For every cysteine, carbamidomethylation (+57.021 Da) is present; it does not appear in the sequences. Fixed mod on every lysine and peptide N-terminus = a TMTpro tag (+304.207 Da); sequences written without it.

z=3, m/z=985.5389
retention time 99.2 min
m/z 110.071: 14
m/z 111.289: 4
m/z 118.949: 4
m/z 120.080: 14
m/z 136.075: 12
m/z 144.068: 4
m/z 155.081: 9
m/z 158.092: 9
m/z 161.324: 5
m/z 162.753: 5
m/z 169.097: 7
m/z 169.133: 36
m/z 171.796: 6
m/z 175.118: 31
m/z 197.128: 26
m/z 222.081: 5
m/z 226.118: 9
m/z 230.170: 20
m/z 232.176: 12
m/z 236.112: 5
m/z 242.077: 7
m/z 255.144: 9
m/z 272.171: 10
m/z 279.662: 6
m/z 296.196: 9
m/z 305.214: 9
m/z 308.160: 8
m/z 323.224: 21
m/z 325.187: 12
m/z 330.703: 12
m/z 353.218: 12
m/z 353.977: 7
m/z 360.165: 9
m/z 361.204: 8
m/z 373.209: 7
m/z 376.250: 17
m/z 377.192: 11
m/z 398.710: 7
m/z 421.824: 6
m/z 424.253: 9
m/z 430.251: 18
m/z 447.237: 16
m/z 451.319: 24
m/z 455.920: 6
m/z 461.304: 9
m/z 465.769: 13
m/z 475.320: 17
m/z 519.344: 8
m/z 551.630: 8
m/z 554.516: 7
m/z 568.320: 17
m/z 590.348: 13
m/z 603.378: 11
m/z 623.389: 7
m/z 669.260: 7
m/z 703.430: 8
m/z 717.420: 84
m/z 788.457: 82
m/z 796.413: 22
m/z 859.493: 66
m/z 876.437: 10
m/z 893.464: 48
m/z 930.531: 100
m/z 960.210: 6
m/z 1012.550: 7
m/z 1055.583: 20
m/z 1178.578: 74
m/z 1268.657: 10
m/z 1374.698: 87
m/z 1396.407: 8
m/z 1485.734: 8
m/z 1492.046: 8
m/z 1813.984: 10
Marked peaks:
y1 175.118
y2 272.171
y5 568.320
y7 796.413
y7²⁺ 398.710
y8 893.464
y8²⁺ 447.237
y11 1178.578
y13 1374.698
b1 376.250
b2 475.320
b3 603.378
b5 717.420
b6 788.457
b7 859.493
b8 930.531
y1-NH3 158.092
y2-NH3 255.144
y8-NH3 876.437
y14-NH3 1485.734
PG internal 155.081
AP internal 169.097
PV-CO internal 169.133
PV internal 197.128
QP internal 226.118
PVV internal 296.196
VQP internal 325.187
PVVG internal 353.218
VQPV internal 424.253
whole tag 305.214
Candidates, best first:
  AVQGGAAAPVVGAVQPVPGMPPMPQAPR	99%
Modified residues: only the fixed ones; Formula: C125[13C]7H217N35[15N]2O35S2; Monoisotopic mass: 2953.5955 Da; Error: -0.2 ppm; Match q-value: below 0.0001; Protein: U1 small nuclear ribonucleoprotein A (Snrpa, Q62189); Protein positions: 130-157; Species: Mus musculus; Precursor neutral mass: 2953.595 Da; Order not shown by the fragments: P9-Q15, P16-V17, P18-M20, P22-M23, P24-A26

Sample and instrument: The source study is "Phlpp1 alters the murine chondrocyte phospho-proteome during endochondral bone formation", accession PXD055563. Species of origin: Mus musculus. Recorded for this sample: material: chondrocytes; extract: total protein (unenriched); fraction: 09. The peptides come from proteins digested with trypsin. Note that the instrument was Orbitrap Fusion Lumos.